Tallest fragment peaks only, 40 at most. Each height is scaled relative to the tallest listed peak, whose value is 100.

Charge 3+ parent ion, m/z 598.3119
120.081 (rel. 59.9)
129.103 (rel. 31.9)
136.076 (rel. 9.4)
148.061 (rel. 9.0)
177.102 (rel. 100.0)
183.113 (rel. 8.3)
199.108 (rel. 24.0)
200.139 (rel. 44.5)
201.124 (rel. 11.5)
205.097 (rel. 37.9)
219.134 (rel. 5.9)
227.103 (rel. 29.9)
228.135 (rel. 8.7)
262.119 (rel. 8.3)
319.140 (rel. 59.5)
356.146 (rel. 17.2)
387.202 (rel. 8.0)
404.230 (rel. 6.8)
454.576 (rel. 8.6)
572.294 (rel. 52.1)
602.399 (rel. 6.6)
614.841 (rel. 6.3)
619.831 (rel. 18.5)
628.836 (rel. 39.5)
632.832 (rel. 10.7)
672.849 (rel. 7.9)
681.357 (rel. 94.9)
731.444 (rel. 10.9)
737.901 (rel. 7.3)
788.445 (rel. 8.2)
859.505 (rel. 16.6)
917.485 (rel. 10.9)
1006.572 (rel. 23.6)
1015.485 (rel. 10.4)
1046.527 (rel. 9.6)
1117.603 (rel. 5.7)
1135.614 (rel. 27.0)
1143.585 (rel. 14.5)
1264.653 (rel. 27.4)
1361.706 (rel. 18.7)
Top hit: GFNLPEEFQERVKIS
Estimated confidence: very strong, 99%
Calculated monoisotopic mass: 1791.9155 Da; Precursor mass error: -0.9 ppm; Intensity explained: 73%; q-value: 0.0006; Peptide ends: one end was not made by the enzyme; Order taken from the database: G1-F2, R11-K13, I14-S15
Matched peaks:
120.081 (rel. 59.9) Imm-F
129.103 (rel. 31.9) unknown
136.076 (rel. 9.4) unknown
148.061 (rel. 9.0) unknown
177.102 (rel. 100.0) a(2)
183.113 (rel. 8.3) unknown
199.108 (rel. 24.0) int(PE-CO)
200.139 (rel. 44.5) int(NL-CO)
201.124 (rel. 11.5) y(2)-H2O
205.097 (rel. 37.9) b(2)
219.134 (rel. 5.9) y(2)
227.103 (rel. 29.9) int(PE)
228.135 (rel. 8.7) int(NL)
262.119 (rel. 8.3) int(FN)
319.140 (rel. 59.5) b(3)
356.146 (rel. 17.2) int(PEE)
387.202 (rel. 8.0) unknown
404.230 (rel. 6.8) unknown
454.576 (rel. 8.6) unknown
572.294 (rel. 52.1) unknown
602.399 (rel. 6.6) y(5)
614.841 (rel. 6.3) unknown
619.831 (rel. 18.5) unknown
628.836 (rel. 39.5) unknown
632.832 (rel. 10.7) y(10) 2+
672.849 (rel. 7.9) y(11)-NH3 2+
681.357 (rel. 94.9) y(11) 2+
731.444 (rel. 10.9) y(6)
737.901 (rel. 7.3) y(12) 2+
788.445 (rel. 8.2) unknown
859.505 (rel. 16.6) y(7)
917.485 (rel. 10.9) unknown
1006.572 (rel. 23.6) y(8)
1015.485 (rel. 10.4) unknown
1046.527 (rel. 9.6) unknown
1117.603 (rel. 5.7) y(9)-H2O
1135.614 (rel. 27.0) y(9)
1143.585 (rel. 14.5) unknown
1264.653 (rel. 27.4) y(10)
1361.706 (rel. 18.7) y(11)

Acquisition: Sample: Trichoplusia ni. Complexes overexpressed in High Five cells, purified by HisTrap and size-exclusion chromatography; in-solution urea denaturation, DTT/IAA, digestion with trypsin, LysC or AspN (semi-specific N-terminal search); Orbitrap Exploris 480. Sample details: strain: High Five cells; material: purified recombinant human UBR4/KCMF1/CALM1 complex with copurified insect proteins; extract: HisTrap affinity and size-exclusion purification. The protease here was Asp-N. Instrument = Orbitrap Exploris 480; fragmentation = HCD.